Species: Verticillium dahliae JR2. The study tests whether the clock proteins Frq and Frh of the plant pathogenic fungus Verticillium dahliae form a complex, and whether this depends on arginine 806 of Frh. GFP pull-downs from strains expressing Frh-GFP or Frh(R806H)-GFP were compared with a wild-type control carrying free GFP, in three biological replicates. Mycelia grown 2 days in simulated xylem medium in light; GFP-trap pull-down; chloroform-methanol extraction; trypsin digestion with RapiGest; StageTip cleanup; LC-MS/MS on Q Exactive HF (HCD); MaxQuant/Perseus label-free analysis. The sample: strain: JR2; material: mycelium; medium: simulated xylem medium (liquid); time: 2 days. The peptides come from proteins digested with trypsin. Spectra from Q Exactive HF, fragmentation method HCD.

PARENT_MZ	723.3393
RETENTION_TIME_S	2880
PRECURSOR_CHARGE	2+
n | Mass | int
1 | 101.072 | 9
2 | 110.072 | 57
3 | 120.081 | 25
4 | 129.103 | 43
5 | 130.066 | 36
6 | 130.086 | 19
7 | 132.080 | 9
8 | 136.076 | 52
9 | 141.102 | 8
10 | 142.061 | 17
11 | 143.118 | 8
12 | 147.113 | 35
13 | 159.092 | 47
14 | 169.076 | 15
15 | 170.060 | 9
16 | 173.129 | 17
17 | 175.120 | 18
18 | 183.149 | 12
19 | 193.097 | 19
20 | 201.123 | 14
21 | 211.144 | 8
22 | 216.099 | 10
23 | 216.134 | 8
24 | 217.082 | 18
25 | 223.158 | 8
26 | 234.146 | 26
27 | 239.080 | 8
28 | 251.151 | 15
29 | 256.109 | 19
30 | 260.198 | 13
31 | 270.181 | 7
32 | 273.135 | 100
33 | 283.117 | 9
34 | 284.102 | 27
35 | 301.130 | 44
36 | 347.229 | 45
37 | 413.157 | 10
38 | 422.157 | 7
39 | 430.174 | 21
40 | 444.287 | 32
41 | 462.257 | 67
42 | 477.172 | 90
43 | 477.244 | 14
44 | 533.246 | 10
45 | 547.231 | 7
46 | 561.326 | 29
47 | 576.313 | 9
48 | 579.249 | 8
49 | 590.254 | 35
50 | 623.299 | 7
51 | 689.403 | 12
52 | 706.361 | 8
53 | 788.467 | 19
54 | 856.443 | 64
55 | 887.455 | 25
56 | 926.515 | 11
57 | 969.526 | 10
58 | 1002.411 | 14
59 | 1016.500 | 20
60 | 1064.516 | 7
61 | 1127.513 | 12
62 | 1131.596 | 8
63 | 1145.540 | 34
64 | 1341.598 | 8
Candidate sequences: {"NWEEYYVN(+0.98)SIK": "confident, 99%"}
Monoisotopic mass: 1444.6511 Da
Mass error: +9.0 ppm
Matched intensity: 47%
Cleavages seen: 8 of 10
Protein match: Activator of Hsp90 ATPase AHSA1-like N-terminal domain-containing protein (BJF96_g2998, A0A2J8EUH5)
Location: 306-316
Organism: Verticillium dahliae
Neutral mass: 1444.664 Da
Residues the ladder does not order: N1-W2
Ion assignments: 147.113 = y1 +K | 260.198 = y2 +I | 347.229 = y3 +S | 462.257 = y4 +N(+0.98) | 561.326 = y5 +V | 887.455 = y7 +YY | 1016.500 = y8 +E | 1145.540 = y9 +E | 301.130 = b2 +NW | 430.174 = b3 +E | 129.103 = y1-H2O | 130.086 = y1-NH3 | 283.117 = b2-H2O | 284.102 = b2-NH3 | 273.135 = a2 | 173.129 = int(SI-CO) | 201.123 = int(SI) | 422.157 = int(EEY) | 136.076 = imm(Y) | 159.092 = imm(W)